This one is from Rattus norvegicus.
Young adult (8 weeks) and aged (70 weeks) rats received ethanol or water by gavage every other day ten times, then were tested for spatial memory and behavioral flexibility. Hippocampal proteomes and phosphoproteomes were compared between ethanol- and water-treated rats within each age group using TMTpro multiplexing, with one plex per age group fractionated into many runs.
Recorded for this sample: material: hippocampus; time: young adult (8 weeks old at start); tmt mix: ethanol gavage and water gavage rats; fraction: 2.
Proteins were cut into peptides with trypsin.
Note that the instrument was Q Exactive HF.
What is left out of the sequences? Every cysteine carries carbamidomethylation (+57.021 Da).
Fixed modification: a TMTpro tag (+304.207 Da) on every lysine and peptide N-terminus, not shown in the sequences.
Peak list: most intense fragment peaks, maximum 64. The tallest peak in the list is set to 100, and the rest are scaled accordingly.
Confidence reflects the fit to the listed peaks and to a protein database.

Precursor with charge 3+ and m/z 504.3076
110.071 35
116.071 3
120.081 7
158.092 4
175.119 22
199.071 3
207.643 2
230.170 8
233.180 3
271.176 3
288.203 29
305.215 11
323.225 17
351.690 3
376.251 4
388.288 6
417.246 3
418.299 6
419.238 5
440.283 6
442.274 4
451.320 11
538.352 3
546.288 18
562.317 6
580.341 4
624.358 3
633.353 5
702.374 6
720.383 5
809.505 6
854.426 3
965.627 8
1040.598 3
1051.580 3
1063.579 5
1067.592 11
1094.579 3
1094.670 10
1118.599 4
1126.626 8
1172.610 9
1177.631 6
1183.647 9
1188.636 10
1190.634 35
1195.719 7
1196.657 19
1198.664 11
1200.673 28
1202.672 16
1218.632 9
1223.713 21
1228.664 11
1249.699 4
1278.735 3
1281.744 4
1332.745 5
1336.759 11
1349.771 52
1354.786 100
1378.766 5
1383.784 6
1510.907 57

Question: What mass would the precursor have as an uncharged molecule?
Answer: The expression (m/z − 1.00728) × 3 evaluates to 1509.901 Da.

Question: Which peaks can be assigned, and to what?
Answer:
| m/z | ion |
|---|---|
| 175.119 | y1 |
| 288.203 | y2 |
| 417.246 | y3 |
| 546.288 | y4 |
| 418.299 | b1 |
| 965.627 | b3 |
| 1094.670 | b4 |
| 1223.713 | b5 |
| 158.092 | y1-NH3 |
| 271.176 | y2-NH3 |
| 1195.719 | a5 |
| 1510.907 | precursor |
| 305.215 | whole tag |

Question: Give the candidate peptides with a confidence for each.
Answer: LKDEEIR
Match confidence: 0.99

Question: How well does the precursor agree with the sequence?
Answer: The deviation from the calculated m/z of 504.3077 is -0.1 ppm.